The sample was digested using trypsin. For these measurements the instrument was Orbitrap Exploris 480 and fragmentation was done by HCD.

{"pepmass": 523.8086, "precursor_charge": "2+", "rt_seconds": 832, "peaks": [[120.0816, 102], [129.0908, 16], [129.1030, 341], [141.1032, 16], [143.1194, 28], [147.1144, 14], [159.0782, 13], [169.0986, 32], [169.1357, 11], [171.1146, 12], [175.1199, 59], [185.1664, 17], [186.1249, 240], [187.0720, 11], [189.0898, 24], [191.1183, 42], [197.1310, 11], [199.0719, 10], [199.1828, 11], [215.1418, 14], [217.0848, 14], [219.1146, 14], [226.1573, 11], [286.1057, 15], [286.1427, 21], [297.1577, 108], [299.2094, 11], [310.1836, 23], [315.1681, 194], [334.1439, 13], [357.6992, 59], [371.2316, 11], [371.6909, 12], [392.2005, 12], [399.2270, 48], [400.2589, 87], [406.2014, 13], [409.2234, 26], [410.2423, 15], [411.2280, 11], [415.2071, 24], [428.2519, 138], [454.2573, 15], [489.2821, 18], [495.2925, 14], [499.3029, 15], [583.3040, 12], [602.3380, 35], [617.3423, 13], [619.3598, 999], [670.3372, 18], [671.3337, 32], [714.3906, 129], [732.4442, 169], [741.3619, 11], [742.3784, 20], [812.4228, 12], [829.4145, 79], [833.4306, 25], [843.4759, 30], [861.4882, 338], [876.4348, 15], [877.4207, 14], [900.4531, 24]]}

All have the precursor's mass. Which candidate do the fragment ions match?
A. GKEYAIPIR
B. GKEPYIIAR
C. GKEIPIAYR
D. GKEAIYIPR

Candidate C: GKEIPIAYR. Series b and y, matched ions: 6 for A, 6 for B, 10 for C and 6 for D.

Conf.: secure
Annotation:
mz,ion
175.12,y1 +R
409.22,y3 +AY
619.36,y5 +PI
310.18,y5^2
732.44,y6 +I
861.49,y7 +E
495.29,y8^2 +K
186.12,b2 +GK
315.17,b3 +E
428.25,b4 +I
602.34,y5-NH3
843.48,y7-H2O
169.10,b2-NH3
297.16,b3-H2O
410.24,b4-H2O
411.23,b4-NH3
400.26,a4
371.23,int(KEI)